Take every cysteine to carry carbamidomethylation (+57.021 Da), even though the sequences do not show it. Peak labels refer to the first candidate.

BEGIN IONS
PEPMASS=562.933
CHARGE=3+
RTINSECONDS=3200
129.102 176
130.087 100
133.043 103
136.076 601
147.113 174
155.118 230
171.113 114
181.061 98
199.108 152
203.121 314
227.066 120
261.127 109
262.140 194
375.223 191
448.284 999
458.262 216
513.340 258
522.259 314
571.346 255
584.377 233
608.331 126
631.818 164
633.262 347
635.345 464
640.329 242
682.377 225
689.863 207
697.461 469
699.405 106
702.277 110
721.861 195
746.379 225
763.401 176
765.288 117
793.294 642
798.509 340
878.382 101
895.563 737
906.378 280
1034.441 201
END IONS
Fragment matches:
b6-H2O	793.294
imm. Y	136.076
y5	635.345
b5-H2O	633.262
y4	522.259
b7-H2O	906.378
y5-CH4SO	571.346
y10²⁺	640.329
y6-NH3	746.379
y4-CH4SO	458.262
y11-CH4SO²⁺	689.863
b8-H2O	1034.441
y11²⁺	721.861
y2	262.140
y3	375.223
y6	763.401
y1-H2O	129.102
y1	147.113
y10-NH3²⁺	631.818
y10-CH4SO²⁺	608.331
b2-H2O	227.066
internal IM(ox)	261.127
y6-CH4SO	699.405
imm. C(cam)	133.043
y1-NH3	130.087
Hits:
  EDYSRCLQIM(ox)LDK (confident)
Modified residues: oxidation on M10; Matched intensity: 57%; Backbone bonds with an ion: 8 of 12; Protein's organism: Homo sapiens
Likely also present: VMPTLAPVVAK (2+), giving y5 513.340, y6 584.377, y7 697.461, y8 798.509, y9 895.563

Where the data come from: The origin of the sample is Homo sapiens. Conditions of this sample: strain: U2OS; treatment: untreated; time: 0 h; extract: His10-SUMO-2 conjugate purification (denaturing). Enzymatic digestion was performed using trypsin. Dissociation method: HCD.